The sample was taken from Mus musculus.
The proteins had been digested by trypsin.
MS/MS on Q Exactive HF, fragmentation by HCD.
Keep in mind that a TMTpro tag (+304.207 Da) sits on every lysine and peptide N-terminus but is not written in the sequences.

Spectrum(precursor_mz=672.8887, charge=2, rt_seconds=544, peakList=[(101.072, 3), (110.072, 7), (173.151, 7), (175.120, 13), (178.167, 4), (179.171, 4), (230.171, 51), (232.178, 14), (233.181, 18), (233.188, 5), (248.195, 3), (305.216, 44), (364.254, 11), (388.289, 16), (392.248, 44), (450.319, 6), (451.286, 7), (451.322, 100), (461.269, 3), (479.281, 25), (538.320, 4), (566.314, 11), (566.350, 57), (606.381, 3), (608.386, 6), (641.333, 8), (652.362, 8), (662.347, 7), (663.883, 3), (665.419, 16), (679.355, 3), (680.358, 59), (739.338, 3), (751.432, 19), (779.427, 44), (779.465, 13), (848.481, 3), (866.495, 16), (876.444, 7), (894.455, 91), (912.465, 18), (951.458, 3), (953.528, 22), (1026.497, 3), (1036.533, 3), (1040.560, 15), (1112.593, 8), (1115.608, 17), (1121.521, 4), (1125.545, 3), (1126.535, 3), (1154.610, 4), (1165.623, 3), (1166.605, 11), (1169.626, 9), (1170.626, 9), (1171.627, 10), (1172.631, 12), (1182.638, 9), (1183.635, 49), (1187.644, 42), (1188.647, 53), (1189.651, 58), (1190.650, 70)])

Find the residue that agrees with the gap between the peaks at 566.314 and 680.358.
The match is asparagine (N): gap 114.044, residue mass 114.043.

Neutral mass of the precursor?
It comes to 1343.763 Da, via (m/z − 1.00728) × 2.

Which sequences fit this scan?
1. SSSNVDK 0.99

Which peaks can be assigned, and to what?
451.322: y1; 566.350: y2; 665.419: y3; 779.465: y4; 866.495: y5; 953.528: y6; 392.248: b1; 479.281: b2; 566.314: b3; 680.358: b4; 779.427: b5; 894.455: b6; 848.481: y5-H2O; 461.269: b2-H2O; 662.347: b4-H2O; 876.444: b6-H2O; 364.254: a1; 451.286: a2; 538.320: a3; 652.362: a4; 751.432: a5; 663.883: parent-H2O++; 305.216: tag ion

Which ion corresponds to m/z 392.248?
The annotation at m/z 392.248 is b1, which stands for the first residue (S), charge 1+.

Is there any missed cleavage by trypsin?
It has none.